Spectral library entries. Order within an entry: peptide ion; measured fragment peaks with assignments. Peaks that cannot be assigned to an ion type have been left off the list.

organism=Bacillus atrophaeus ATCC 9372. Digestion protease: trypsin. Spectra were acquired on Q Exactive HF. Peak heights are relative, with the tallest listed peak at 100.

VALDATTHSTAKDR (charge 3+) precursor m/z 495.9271
[
> 110.07 21 immonium H
> 143.12 100 a2
> 157.13 26 internal-AL-CO
> 171.11 98 b2
> 175.12 62 y1
> 185.13 17 internal-AL
> 300.15 22 internal-ALD
> 398.71 14 y7-H2O++
> 407.71 27 y7++
> 449.23 12 y8-H2O++
> 458.23 24 y8++
> 508.76 33 y9++
> 535.27 22 y10-H2O++
> 544.28 69 y10++
> 590.32 32 y5
> 592.78 15 y11-H2O++
> 601.79 98 y11++
> 649.33 21 y12-H2O++
> 658.33 87 y12++
> 677.35 86 y6
> 693.85 76 y13++
> 915.46 37 y8
]
Confidence: high

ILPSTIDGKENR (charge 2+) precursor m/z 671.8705
[
> 157.10 3 internal-PS-CO
> 167.08 3 internal-PS-H2O
> 175.12 3 y1
> 185.09 5 internal-PS
> 199.18 28 a2
> 227.18 10 b2
> 268.13 7 internal-PST-H2O
> 286.14 6 internal-PST
> 289.16 9 y2
> 457.74 7 y8-H2O++
> 466.74 10 y8++
> 501.25 4 y9-H2O++
> 510.26 7 y9++
> 514.25 4 internal-PSTID
> 549.78 7 y10-H2O++
> 558.79 100 y10++
> 603.32 17 y5
> 615.33 5 y11++
> 718.35 18 y6
> 831.43 8 y7
> 932.48 9 y8
> 1019.52 14 y9
> 1099.55 4 y10-NH3
> 1116.56 34 y10
]
Confidence: high

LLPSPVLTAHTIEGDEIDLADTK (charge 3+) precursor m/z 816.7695
[
> 169.13 17 internal-PV-CO
> 185.09 38 internal-PS
> 197.13 16 internal-PV
> 199.18 100 a2
> 227.18 29 b2
> 248.16 35 y2
> 342.20 15 internal-IDL
> 363.19 15 y3
> 381.21 11 internal-PSPV
> 434.22 11 y4
> 547.31 25 y5
> 662.34 23 y6
> 775.41 12 y7
> 904.46 22 y8
> 912.46 15 y17-H2O++
> 921.46 27 y17++
> 970.99 12 y18++
> 1019.52 61 y19++
> 1063.04 23 y20++
> 1076.51 33 y10
> 1102.55 13 y21-H2O++
> 1111.57 47 y21++
> 1205.55 32 y11
> 1318.63 18 y12
> 1419.68 21 y13
]
Confidence: high